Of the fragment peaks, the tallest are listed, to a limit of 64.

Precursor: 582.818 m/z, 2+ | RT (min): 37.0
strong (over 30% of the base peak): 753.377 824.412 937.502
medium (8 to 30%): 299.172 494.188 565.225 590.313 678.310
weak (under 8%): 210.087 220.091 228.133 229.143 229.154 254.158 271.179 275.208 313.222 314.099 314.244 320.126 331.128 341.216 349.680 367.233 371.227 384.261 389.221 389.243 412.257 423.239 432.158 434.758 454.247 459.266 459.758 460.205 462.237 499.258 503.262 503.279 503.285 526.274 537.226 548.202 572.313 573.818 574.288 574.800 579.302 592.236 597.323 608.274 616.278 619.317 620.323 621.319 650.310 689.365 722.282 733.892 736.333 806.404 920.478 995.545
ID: GGIIAYSNEIK, confident
PTMs: none
Elemental formula: C52H85N13O17
Monoisotopic mass: 1163.6186 Da
Matched intensity: 62%
Bond coverage: 6 of 10
Precursor neutral mass: 1163.621 Da
Explained peaks: 228.133 is b3; 313.222 is a4; 341.216 is b4; 371.227 is y3-H2O; 384.261 is a5; 389.243 is y3; 412.257 is b5; 494.188 is int. YSNE; 503.285 is y4; 572.313 is y5-H2O; 573.818 is precursor-H2O^2; 590.313 is y5; 753.377 is y6; 806.404 is y7-H2O; 824.412 is y7; 920.478 is y8-NH3; 937.502 is y8

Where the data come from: The sample was sourced from Phocaeicola dorei CL02T00C15. Experimental condition: strain: CL02T00C15; medium: SAB+ broth. Digestion protease: trypsin. MS/MS acquired on timsTOF Pro.